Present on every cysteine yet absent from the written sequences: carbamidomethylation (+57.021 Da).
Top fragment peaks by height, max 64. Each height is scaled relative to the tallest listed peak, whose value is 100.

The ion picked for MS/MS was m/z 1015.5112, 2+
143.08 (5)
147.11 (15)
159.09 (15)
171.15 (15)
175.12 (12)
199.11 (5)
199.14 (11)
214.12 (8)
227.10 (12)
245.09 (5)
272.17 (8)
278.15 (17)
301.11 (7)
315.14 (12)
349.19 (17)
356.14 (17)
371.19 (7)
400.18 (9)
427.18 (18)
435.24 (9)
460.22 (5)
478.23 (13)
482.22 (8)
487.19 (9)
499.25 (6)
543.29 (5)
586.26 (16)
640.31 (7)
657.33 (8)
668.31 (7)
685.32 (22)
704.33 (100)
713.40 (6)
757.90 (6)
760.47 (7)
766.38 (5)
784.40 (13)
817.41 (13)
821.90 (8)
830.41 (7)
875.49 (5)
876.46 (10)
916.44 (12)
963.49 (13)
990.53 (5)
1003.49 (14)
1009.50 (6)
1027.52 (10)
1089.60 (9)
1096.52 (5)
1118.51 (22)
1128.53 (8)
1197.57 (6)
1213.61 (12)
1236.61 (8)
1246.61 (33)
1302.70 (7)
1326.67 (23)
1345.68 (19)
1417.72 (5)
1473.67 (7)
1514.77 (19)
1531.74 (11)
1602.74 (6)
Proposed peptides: {"VVGDQWVKDWLPEEAMK": "99%"}
Formula: C93H140N22O27S
Monoisotopic mass: 2028.9979 Da
Cleavages seen: 13 of 16
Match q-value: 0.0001
Taxon: Moorella thermoacetica
Precursor neutral mass: 2029.008 Da
Residues the ladder does not order: G3-D4, P12-E13
Annotated peaks:
143.08 (5) <unknown>
147.11 (15) <y(1)>
159.09 (15) <immonium W>
171.15 (15) <a(2)>
175.12 (12) <unknown>
199.11 (5) <PE-CO internal>
199.14 (11) <b(2)>
214.12 (8) <unknown>
227.10 (12) <PE internal>
245.09 (5) <unknown>
272.17 (8) <unknown>
278.15 (17) <y(2)>
301.11 (7) <GDQ internal>
315.14 (12) <QW internal>
349.19 (17) <y(3)>
356.14 (17) <PEE internal>
371.19 (7) <b(4)>
400.18 (9) <VGDQ internal>
427.18 (18) <PEEA internal>
435.24 (9) <unknown>
460.22 (5) <y(4)-H2O>
478.23 (13) <y(4)>
482.22 (8) <b(5)-NH3>
487.19 (9) <GDQW internal>
499.25 (6) <b(5)>
543.29 (5) <KDWL internal>
586.26 (16) <unknown>
640.31 (7) <unknown>
657.33 (8) <a(6)>
668.31 (7) <b(6)-NH3>
685.32 (22) <b(6)>
704.33 (100) <y(6)>
713.40 (6) <unknown>
757.90 (6) <unknown>
760.47 (7) <unknown>
766.38 (5) <y(12) 2+>
784.40 (13) <b(7)>
817.41 (13) <y(7)>
821.90 (8) <y(13)-NH3 2+>
830.41 (7) <y(13) 2+>
875.49 (5) <unknown>
876.46 (10) <unknown>
916.44 (12) <y(15) 2+>
963.49 (13) <unknown>
990.53 (5) <unknown>
1003.49 (14) <y(8)>
1009.50 (6) <b(9)-H2O>
1027.52 (10) <b(9)>
1089.60 (9) <unknown>
1096.52 (5) <unknown>
1118.51 (22) <y(9)>
1128.53 (8) <unknown>
1197.57 (6) <unknown>
1213.61 (12) <b(10)>
1236.61 (8) <unknown>
1246.61 (33) <y(10)>
1302.70 (7) <unknown>
1326.67 (23) <b(11)>
1345.68 (19) <y(11)>
1417.72 (5) <unknown>
1473.67 (7) <unknown>
1514.77 (19) <unknown>
1531.74 (11) <y(12)>
1602.74 (6) <unknown>

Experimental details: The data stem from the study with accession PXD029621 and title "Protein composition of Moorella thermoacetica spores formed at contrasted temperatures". The sample originates from Moorella thermoacetica ATCC 39073. The sample: strain: ATCC 39073; material: spores; treatment: sporulation at 55 °C; medium: meat liver agar; extract: total spore protein extract. enzyme=trypsin. The measurements used Exactive Plus as the mass spectrometer and HCD for fragmentation.